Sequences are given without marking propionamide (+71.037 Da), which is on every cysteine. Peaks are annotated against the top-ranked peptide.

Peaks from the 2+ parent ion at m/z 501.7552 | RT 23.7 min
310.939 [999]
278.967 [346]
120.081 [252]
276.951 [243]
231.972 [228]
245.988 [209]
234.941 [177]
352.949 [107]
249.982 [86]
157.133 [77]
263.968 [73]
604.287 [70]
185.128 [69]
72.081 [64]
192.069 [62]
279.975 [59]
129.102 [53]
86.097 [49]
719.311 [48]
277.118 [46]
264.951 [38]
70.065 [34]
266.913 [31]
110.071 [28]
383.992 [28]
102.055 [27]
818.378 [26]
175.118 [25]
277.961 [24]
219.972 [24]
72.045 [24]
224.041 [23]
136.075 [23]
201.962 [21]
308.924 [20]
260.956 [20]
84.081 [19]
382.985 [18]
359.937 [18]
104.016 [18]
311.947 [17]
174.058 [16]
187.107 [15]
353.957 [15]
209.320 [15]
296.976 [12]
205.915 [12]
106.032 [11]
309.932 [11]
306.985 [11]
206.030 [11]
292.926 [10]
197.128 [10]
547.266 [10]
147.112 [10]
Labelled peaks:
175.118  y1+
547.266  y4+
604.287  y5+
719.311  y6+
818.378  y7+
185.128  b2+
157.133  a2+
70.065  immonium P
72.081  immonium V
86.097  immonium L/I
Putative peptide: ALVDGPCTR
Est. probability: 90%
Modifications: only the fixed ones
Elemental formula: C41H71N13O14S
Calculated mass: 1001.4964 Da
Precursor error: -0.6 ppm
Explained intensity: 12%

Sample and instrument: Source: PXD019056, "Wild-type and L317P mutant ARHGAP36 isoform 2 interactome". Sample: Mus musculus. Experimental condition: strain: NIH-3T3; material: fibroblast cells; treatment: retroviral transduction of ARHGAP36-LAP; time: 24 hours after transduction; medium: DMEM with 10% calf serum; extract: LAP tandem affinity purification (anti-GFP and S-protein beads), on-bead digest. Digested with trypsin.